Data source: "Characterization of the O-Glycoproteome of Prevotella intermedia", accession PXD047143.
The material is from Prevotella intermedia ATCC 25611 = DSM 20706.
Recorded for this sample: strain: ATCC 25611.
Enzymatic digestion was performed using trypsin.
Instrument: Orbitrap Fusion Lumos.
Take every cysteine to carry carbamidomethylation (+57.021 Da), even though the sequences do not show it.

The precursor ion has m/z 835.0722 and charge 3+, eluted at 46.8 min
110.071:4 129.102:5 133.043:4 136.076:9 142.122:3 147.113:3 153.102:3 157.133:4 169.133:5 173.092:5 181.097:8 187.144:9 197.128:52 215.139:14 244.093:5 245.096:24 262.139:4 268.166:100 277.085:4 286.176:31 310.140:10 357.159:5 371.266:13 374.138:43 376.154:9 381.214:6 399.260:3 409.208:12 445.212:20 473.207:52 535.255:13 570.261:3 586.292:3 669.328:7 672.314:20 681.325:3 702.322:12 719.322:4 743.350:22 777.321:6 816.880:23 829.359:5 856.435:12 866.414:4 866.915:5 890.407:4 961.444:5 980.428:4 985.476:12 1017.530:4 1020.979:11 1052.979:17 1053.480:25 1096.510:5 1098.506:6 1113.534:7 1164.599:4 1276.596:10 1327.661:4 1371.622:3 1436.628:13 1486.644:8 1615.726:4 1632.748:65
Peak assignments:
H immonium	110.071
y1-H2O+	129.102
C(cam) immonium	133.043
Y immonium	136.076
y1+	147.113
internal TA	173.092
a2+	187.144
b2-H2O+	197.128
b2+	215.139
internal PM[+15.9949]	245.096
y2+	262.139
b3-H2O+	268.166
internal M[+15.9949]E	277.085
b3+	286.176
internal PVC	357.159
a4+	371.266
internal PM[+15.9949]E	374.138
internal M[+15.9949]EV	376.154
b4+	399.260
internal PM[+15.9949]EV	473.207
y4+	535.255
internal PM[+15.9949]EVP	570.261
internal PM[+15.9949]EVPV	669.328
y5+	672.314
y6+	743.350
internal PVCYQE	777.321
y13++	816.880
y7+	856.435
y14++	866.414
y14++ 13C	866.915
y8+	985.476
y17-CH4SO++	1020.979
y17++	1052.979
y17++ 13C	1053.480
y9-NH3+	1096.510
y9+	1113.534
y10+	1276.596
y11+	1436.628
y13-NH3+	1615.726
y13+	1632.748
What it could be: {"ITALPM[+15.9949]EVPVCYQEIAHCLDK": "near certain, 99%"}
Molecular formula: C109H175N27O34S3
Calculated mass: 2502.1957 Da
Error: -0.4 ppm
Bond coverage: 15 of 20
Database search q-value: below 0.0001
Neutral mass: 2502.195 Da
Order not shown by the fragments: I1-T2, P5-E7, P9-V10, C18-L19
Probably mixed in: DGAVYFLQANDSTLR, charge 2, m/z 835.41; its peaks: b3+ 244.093, y9+ 1017.530, y10+ 1164.599, y11+ 1327.661